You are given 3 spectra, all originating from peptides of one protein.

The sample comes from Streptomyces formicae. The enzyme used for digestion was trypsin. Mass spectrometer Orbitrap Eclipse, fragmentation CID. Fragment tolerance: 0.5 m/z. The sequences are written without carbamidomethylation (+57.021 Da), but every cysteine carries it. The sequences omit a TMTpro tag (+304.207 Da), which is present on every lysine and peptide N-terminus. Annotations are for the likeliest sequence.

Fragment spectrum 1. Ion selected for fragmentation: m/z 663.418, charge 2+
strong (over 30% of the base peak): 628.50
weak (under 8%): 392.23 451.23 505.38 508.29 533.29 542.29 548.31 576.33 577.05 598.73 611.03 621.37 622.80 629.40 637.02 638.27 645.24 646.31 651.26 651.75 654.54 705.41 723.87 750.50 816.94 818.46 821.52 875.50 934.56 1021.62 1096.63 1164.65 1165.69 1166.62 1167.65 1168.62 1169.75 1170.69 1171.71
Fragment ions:
y1 +K 451.23
y2 +G 508.29
y3 +L 621.37
y4 +E 750.50
y5 +A 821.52
y6 +I 934.56
b1 +S 392.23
b2 +I 505.38
b3 +A 576.33
b4 +E 705.41
b5 +L 818.46
b6 +G 875.50
a3 548.31
parent-H2O^2 654.54
Peptide: SIAELGK, very high

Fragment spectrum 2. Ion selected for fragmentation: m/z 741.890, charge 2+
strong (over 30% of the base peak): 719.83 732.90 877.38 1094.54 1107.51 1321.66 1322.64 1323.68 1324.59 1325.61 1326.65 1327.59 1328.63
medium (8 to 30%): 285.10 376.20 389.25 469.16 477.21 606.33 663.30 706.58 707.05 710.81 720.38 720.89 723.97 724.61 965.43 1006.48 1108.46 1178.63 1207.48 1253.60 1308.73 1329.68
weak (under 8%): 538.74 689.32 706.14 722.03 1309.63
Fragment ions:
y3 +LTR 389.25
y9 877.38
y10 +E 1006.48
y11 +T 1107.51
b1 +A 376.20
b2 +T 477.21
b3 +E 606.33
b4 +G 663.30
b5 +G 720.38
b8 +SGT 965.43
b9 +E 1094.54
b10 +L 1207.48
b11 +T 1308.73
parent-H2O^2 732.90
y11 M+1 1108.46
b11 M+1 1309.63
Peptide: ATEGGSGTELTR, very high

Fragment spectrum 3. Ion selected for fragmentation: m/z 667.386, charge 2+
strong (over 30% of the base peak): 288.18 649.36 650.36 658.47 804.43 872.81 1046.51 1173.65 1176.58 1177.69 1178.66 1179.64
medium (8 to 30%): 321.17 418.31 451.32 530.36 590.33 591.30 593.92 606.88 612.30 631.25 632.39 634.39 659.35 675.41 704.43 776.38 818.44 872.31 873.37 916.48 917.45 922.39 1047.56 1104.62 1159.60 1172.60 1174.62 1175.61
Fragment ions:
y2 +LR 288.18
y4 +LE 530.36
y5 +E 659.35
y7 +QE 916.48
b1 +L 418.31
b3 +QE 675.41
b4 +E 804.43
b6 +LE 1046.51
b7 +L 1159.60
y5-H2O^2 321.17
parent-H2O^2 658.47
b6 M+1 1047.56
Peptide: LQEELELR, very high

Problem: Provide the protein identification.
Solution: Putative serine/threonine protein kinase (KY5_6181c, A0A291QHK2).

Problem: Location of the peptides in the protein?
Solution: SIAELGK (17-23), ATEGGSGTELTR (160-171), LQEELELR (294-301).

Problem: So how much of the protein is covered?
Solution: Coverage = 27/543 residues = 5%.